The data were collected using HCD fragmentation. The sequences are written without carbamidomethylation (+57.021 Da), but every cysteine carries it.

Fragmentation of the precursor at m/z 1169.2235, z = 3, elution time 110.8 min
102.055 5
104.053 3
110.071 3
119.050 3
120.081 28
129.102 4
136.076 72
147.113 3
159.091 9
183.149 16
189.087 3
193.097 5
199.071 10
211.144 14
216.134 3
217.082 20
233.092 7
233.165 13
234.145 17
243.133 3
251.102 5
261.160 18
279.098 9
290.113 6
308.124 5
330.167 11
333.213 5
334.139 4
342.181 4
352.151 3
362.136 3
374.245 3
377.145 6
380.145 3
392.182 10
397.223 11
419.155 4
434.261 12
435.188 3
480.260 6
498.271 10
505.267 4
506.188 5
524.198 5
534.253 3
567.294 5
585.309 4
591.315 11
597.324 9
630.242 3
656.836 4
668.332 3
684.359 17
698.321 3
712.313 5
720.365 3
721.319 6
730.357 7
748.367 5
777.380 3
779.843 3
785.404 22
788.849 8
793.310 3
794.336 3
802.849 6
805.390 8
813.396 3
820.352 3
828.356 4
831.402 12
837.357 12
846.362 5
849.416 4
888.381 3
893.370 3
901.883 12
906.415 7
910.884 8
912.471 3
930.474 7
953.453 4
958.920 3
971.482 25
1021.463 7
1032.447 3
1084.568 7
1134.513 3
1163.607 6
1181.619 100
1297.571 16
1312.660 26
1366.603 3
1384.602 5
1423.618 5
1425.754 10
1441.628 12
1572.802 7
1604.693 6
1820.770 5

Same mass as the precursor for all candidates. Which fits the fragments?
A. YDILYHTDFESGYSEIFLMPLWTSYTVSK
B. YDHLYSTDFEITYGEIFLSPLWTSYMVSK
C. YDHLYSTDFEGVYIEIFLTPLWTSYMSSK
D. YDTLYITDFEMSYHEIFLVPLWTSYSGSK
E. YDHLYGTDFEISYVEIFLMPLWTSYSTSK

Option A.

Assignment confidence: firm, 99%
Fragment assignments:
| m/z | ion |
|---|---|
| 102.055 | imm. E |
| 104.053 | imm. M |
| 110.071 | imm. H |
| 120.081 | imm. F |
| 129.102 | y1-H2O |
| 136.076 | imm. Y |
| 147.113 | y1 |
| 159.091 | imm. W |
| 183.149 | int. PL-CO |
| 189.087 | int. TS |
| 199.071 | int. TD-H2O |
| 211.144 | int. PL |
| 216.134 | y2-H2O |
| 217.082 | int. TD |
| 233.165 | int. IF-CO |
| 234.145 | y2 |
| 243.133 | int. EI |
| 251.102 | a2 |
| 261.160 | int. IF |
| 279.098 | b2 |
| 290.113 | int. SGY-H2O |
| 308.124 | int. SGY |
| 330.167 | int. SEI |
| 333.213 | y3 |
| 334.139 | int. TSY-H2O |
| 352.151 | int. TSY |
| 362.136 | int. YSE-H2O |
| 374.245 | int. IFL |
| 380.145 | int. YSE |
| 392.182 | b3 |
| 397.223 | int. PLW |
| 434.261 | y4 |
| 498.271 | int. PLWT |
| 505.267 | b4 |
| 591.315 | y10^2+ |
| 597.324 | y5 |
| 656.836 | y11^2+ |
| 668.332 | b5 |
| 684.359 | y6 |
| 712.313 | b12-H2O^2+ |
| 721.319 | b12^2+ |
| 748.367 | int. PLWTSY |
| 785.404 | y7 |
| 802.849 | b13^2+ |
| 805.390 | b6 |
| 837.357 | b14-H2O^2+ |
| 846.362 | b14^2+ |
| 901.883 | b15-H2O^2+ |
| 910.884 | b15^2+ |
| 971.482 | y8 |
| 1021.463 | b8 |
| 1084.568 | y9 |
| 1163.607 | y10-H2O |
| 1181.619 | y10 |
| 1297.571 | b10 |
| 1312.660 | y11 |
| 1366.603 | b11-H2O |
| 1384.602 | b11 |
| 1423.618 | b12-H2O |
| 1425.754 | y12 |
| 1441.628 | b12 |
| 1572.802 | y13 |
| 1604.693 | b13 |
| 1820.770 | b15 |